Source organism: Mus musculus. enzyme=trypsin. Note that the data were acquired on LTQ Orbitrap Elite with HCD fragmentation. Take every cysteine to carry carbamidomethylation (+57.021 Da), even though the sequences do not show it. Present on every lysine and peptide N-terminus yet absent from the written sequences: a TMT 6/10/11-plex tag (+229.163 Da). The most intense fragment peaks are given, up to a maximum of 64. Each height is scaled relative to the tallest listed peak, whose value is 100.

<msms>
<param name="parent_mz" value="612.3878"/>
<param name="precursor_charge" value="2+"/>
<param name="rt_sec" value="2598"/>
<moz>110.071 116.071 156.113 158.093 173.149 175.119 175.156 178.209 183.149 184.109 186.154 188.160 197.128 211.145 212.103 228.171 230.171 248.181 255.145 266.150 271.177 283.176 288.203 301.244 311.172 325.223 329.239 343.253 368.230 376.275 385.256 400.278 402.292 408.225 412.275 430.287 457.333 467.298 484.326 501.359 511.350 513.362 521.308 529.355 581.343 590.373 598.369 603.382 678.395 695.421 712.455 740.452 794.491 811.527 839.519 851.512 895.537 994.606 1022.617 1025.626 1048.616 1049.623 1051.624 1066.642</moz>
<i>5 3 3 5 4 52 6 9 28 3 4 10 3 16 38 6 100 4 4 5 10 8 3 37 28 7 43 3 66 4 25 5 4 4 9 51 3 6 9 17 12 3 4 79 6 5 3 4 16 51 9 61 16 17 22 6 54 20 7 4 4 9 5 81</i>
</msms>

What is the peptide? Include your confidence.
VTVPNVPIR (confidence 0.99)

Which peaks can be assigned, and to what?
175.119: y1, 288.203: y2, 385.256: y3, 484.326: y4, 598.369: y5, 695.421: y6, 794.491: y7, 895.537: y8, 329.239: b1, 430.287: b2, 529.355: b3, 740.452: b5, 839.519: b6, 158.093: y1-NH3, 271.177: y2-NH3, 368.230: y3-NH3, 467.298: y4-NH3, 581.343: y5-NH3, 678.395: y6-NH3, 412.275: b2-H2O, 511.350: b3-H2O, 301.244: a1, 402.292: a2, 501.359: a3, 712.455: a5, 811.527: a6, 603.382: prec-H2O++, 183.149: int(PI-CO), 184.109: int(PN-CO), 197.128: int(VP), 211.145: int(PI), 212.103: int(PN), 311.172: int(VPN), 408.225: int(PNVP), 521.308: int(PNVPI), 230.171: whole tag

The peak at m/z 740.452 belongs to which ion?
mz=740.452; ion=b5; description=the first 5 residues (VTVPN), charge 1+